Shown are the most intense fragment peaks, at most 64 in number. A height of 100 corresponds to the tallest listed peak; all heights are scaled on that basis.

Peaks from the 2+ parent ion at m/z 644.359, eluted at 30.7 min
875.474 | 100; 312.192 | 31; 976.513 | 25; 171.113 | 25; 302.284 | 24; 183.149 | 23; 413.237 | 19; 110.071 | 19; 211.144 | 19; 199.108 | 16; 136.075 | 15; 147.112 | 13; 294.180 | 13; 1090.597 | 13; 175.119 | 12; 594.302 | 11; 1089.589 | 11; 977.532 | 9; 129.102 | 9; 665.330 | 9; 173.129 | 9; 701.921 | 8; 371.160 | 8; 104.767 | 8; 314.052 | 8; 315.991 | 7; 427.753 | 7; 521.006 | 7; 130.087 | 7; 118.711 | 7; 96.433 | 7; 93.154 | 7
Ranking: {"TPLTPLANAYAR": 0.99}
Modifications: none
Monoisotopic mass: 1286.6983 Da
Intensity explained: 67%
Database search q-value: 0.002
Source protein: MGS-like domain-containing protein (G6F51_009584, A0A9P7C6K8)
Species: Rhizopus oryzae
Stretches of unproven order: T1-P2, P5-L6, N8-A11
Fragment assignments:
136.08: imm. Y
171.11: a2+
175.12: y1+
183.15: internal PL-CO
199.11: b2+
211.14: internal PL
294.18: b3-H2O+
312.19: b3+
413.24: b4+
594.30: y5+
665.33: y6+
875.47: y8+
976.51: y9+
1089.59: y10+
1090.60: y10+ isotope

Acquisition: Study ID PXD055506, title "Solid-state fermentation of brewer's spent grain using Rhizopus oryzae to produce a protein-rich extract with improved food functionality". The study's record names Hordeum vulgare and Rhizopus arrhizus. Recorded for this sample: treatment: solid-state fermentation with Rhizopus oryzae; material: brewer's spent grain. Enzymatic digestion was performed using trypsin. MS/MS on Q Exactive HF, fragmentation by HCD.